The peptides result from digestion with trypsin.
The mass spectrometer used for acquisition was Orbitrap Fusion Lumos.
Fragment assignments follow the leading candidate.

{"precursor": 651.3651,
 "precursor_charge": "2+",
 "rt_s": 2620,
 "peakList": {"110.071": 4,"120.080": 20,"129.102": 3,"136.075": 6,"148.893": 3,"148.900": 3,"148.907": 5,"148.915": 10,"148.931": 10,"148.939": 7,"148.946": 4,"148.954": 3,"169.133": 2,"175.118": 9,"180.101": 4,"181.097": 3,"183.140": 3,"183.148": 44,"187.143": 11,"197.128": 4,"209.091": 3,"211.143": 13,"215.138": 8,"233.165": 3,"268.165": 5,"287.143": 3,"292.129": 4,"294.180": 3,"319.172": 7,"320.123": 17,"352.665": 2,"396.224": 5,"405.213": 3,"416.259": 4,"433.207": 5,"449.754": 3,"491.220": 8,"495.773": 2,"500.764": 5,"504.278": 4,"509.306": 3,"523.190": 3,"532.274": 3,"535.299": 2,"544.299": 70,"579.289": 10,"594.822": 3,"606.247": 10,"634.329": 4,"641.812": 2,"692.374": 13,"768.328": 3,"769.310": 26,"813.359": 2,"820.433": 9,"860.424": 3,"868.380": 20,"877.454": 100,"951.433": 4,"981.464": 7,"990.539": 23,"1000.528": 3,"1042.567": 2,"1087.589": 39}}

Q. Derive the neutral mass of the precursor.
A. A neutral mass of 1300.716 Da follows from (m/z − 1.00728) × 2.

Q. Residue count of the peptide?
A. Length: 12 residues.

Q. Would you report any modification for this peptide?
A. Yes, list dioxidation on M8.

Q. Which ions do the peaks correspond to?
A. 175.118 is y1 +R, 416.259 is y4 +AGL, 579.289 is y5 +M[+31.9898], 692.374 is y6 +L, 820.433 is y7 +Q, 877.454 is y8 +G, 990.539 is y9 +I, 495.773 is y9(2+), 1087.589 is y10 +P, 544.299 is y10(2+), 594.822 is y11(2+) +T, 215.138 is b2 +LT, 860.424 is y8-17, 197.128 is b2-18, 294.180 is b3-18, 187.143 is a2, 183.148 is internal PI-28, 211.143 is internal PI, 268.165 is internal PIG, 396.224 is internal PIGQ, 509.306 is internal PIGQL

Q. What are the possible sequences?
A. LTPIGQLM[+31.9898]AGLR - 90%

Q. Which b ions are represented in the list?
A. b2.

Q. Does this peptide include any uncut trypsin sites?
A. Missed cleavages: none.